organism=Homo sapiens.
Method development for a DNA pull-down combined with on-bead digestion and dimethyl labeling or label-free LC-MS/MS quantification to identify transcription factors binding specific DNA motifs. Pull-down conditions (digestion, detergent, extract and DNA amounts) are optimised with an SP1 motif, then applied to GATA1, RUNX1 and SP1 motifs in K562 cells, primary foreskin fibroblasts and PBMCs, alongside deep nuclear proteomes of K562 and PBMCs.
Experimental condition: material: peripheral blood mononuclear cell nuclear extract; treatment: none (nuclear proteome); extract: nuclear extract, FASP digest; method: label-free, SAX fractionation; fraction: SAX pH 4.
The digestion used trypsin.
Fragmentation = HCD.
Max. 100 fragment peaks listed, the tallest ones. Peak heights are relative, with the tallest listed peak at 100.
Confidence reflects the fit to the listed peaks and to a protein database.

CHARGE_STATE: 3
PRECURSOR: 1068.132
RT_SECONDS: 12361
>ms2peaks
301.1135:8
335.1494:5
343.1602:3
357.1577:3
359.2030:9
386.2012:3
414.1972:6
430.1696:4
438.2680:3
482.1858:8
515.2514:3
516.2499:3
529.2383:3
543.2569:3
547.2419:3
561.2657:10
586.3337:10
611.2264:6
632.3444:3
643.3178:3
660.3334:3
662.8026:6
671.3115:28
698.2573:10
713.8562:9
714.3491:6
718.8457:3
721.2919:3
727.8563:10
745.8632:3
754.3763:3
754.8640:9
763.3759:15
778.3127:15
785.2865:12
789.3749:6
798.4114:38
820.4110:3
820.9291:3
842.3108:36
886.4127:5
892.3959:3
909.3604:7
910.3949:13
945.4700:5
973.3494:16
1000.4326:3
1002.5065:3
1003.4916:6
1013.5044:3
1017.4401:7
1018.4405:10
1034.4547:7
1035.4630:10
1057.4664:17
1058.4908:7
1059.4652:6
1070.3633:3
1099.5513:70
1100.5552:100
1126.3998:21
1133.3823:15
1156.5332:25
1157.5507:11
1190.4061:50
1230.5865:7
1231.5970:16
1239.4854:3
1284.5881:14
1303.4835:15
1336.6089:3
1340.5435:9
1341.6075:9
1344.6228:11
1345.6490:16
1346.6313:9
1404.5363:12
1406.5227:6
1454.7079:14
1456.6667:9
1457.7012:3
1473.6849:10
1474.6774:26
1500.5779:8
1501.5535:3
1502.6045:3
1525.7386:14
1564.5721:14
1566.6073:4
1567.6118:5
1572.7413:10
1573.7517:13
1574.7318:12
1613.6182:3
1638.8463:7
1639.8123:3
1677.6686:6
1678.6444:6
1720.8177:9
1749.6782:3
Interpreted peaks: 335.15 [y2 +C[Carbamidomethyl]R], 482.19 [y3 +M[Oxidation]], 611.23 [y4 +E], 698.26 [y5 +S], 785.29 [y6 +S], 842.31 [y7 +G], 973.35 [y8 +M], 1133.38 [y9 +C[Carbamidomethyl]], 1190.41 [y10 +G], 1303.48 [y11 +L], 1404.54 [y12 +T], 1564.57 [y13 +C[Carbamidomethyl]], 1677.67 [y14 +L], 343.16 [b3 +NDL], 910.39 [b8], 1057.47 [b9 +F], 529.24 [b9++], 1156.53 [b10 +V], 1284.59 [b11 +Q], 1341.61 [b12 +G], 671.31 [b12++], 1454.71 [b13 +L], 727.86 [b13++], 1525.74 [b14 +A], 763.38 [b14++], 1638.85 [b15 +L], 721.29 [y6-CH4SO], 778.31 [y7-CH4SO], 1126.40 [y10-CH4SO], 1239.49 [y11-CH4SO], 1340.54 [y12-CH4SO], 892.40 [b8-H2O], 662.80 [b12-NH3++], 718.85 [b13-H2O++], 754.38 [b14-H2O++], 754.86 [b14-NH3++]
Best candidate: NDLNHSTQFVQGLALC[Carbamidomethyl]TLGC[Carbamidomethyl]MGSSEM[Oxidation]C[Carbamidomethyl]R, secure, 99%
Protein: AP-1 complex subunit gamma-1 (AP1G1, O43747); Location: 109-136; Taxon: Homo sapiens; Measured neutral mass: 3201.374 Da
Looks chimeric with: GGADLFVENMPGFPDNIRPS (2+, m/z 1067.01): 301.11 [b4], 359.20 [y3], 414.20 [b5], 561.27 [b6], 586.33 [y5], 660.33 [b7], 789.37 [b8], 798.41 [y7], 1034.45 [b10], 1099.55 [y10], 1230.59 [y11], 1473.68 [y13], 1572.74 [y14]